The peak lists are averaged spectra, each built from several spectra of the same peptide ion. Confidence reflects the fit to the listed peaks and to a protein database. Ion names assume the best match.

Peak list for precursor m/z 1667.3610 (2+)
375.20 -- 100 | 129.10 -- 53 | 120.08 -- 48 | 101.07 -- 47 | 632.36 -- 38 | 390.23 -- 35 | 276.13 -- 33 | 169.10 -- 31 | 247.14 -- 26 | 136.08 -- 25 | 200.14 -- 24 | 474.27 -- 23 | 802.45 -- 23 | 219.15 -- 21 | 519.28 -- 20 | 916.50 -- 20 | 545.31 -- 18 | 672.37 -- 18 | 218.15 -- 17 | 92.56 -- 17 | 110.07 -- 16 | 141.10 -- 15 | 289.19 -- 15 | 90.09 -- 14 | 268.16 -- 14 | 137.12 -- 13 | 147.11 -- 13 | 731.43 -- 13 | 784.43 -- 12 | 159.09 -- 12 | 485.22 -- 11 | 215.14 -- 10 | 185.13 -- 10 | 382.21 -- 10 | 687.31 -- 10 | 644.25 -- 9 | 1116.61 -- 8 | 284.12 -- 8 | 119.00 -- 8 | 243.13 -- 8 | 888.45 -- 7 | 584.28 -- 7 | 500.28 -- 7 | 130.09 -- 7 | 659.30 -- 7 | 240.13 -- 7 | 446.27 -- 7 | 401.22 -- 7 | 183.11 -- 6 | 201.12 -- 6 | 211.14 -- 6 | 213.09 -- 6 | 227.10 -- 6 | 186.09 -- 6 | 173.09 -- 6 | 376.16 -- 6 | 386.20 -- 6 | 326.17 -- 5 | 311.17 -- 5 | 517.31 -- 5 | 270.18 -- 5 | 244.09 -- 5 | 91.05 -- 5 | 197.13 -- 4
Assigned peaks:
  147.11 y1 +K
  218.15 y2 +A
  289.19 y3 +A
  390.23 y4 +T
  519.28 y5 +E
  632.36 y6 +L
  731.43 y7 +V
  1116.61 y11
  247.14 b2 +VF
  375.20 b3 +Q
  474.27 b4 +V
  545.31 b5 +A
  802.45 b7 +KE
  129.10 y1-H2O
  130.09 y1-NH3
  200.14 y2-H2O
  201.12 y2-NH3
  784.43 b7-H2O
  219.15 a2
  446.27 a4
  517.31 a5
  141.10 internal-PA-CO
  169.10 internal-PA
  173.09 internal-TA
  185.13 internal-AL
  186.09 internal-NA
  211.14 internal-LP
  215.14 internal-LE-CO
  243.13 internal-LE
  244.09 internal-EN
  268.16 internal-PAV
  276.13 internal-FQ
  376.16 internal-NNF
  382.21 internal-PAVN
  386.20 internal-SINA
  485.22 internal-PAVNC
  584.28 internal-PAVNCV
  101.07 imm(Q)
  120.08 imm(F)
Leading candidate: VFQVAKENNFALPAVNCVGTDSINAVLETAAK
Conf.: fairly confident, 90%
Elemental formula: C147H237N39O47S | Calculated mass: 3332.7075 Da | Intensity explained: 75% | Bonds covered: 13 of 31 | Taxon: Escherichia coli

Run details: organism=Escherichia coli. Precursors were fragmented using HCD.